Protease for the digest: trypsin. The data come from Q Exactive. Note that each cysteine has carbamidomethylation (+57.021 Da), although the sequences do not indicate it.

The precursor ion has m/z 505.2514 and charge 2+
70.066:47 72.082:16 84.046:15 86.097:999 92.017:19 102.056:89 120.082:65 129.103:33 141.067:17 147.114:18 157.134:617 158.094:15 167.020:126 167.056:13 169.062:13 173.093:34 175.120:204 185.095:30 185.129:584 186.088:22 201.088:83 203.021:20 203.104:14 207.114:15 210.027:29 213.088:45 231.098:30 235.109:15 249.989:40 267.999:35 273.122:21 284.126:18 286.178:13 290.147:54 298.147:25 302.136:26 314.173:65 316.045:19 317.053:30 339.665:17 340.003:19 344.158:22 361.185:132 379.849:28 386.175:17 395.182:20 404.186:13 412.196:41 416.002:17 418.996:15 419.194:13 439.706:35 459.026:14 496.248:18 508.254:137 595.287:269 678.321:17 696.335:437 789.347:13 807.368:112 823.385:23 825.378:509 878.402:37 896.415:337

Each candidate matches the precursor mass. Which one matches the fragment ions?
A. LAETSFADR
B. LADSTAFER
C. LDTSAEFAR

Answer: A, LAETSFADR. Matched fragment ions of the b and y series: 11 for A, 4 for B and 2 for C.

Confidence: very high
Ion assignments:
175.12 y1
290.15 y2
361.19 y3
508.25 y4
595.29 y5
298.15 y5^2+
696.34 y6
825.38 y7
896.42 y8
185.13 b2
314.17 b3
158.09 y1-NH3
273.12 y2-NH3
344.16 y3-NH3
678.32 y6-H2O
339.67 y6-H2O^2+
807.37 y7-H2O
404.19 y7-H2O^2+
878.40 y8-H2O
439.71 y8-H2O^2+
157.13 a2
286.18 a3
496.25 prec-H2O^2+
173.09 int. AE-CO
201.09 int. AE
203.10 int. ET-CO
207.11 int. SF-CO
213.09 int. ET-H2O
231.10 int. ET
235.11 int. SF
284.13 int. AET-H2O
302.14 int. AET
84.05 immonium E-H2O
86.10 immonium L/I
102.06 immonium E
120.08 immonium F